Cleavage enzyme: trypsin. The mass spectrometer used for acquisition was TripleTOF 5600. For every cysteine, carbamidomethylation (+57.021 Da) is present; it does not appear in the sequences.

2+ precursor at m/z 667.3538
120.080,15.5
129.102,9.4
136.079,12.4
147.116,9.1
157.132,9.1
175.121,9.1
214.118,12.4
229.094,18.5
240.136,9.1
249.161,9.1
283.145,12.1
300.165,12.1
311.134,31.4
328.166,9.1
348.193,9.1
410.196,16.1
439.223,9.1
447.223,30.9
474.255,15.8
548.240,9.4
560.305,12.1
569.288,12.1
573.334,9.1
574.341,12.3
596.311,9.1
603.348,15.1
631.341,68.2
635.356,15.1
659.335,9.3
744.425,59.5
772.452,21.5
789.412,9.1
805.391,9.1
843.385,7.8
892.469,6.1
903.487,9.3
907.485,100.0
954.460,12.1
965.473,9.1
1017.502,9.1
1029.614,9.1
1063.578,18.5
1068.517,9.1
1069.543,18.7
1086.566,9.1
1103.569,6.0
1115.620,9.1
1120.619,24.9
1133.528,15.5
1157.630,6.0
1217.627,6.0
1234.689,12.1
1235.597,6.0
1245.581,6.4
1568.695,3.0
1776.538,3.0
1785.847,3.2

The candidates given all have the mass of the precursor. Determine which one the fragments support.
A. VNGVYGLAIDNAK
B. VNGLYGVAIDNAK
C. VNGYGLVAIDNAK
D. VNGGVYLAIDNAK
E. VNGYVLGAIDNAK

Candidate D, VNGGVYLAIDNAK. Matched ions (b and y): 7 for A, 6 for B, 6 for C, 9 for D and 6 for E.

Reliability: probable, 90%
Explained peaks: 447.22: y4; 560.31: y5; 631.34: y6; 744.43: y7; 907.49: y8; 1063.58: y10; 1120.62: y11; 214.12: b2; 328.17: b4; 129.10: y1-H2O; 1103.57: y11-NH3; 1217.63: y12-NH3; 311.13: b4-NH3; 410.20: b5-NH3; 300.17: a4; 229.09: int NGG; 348.19: int YLA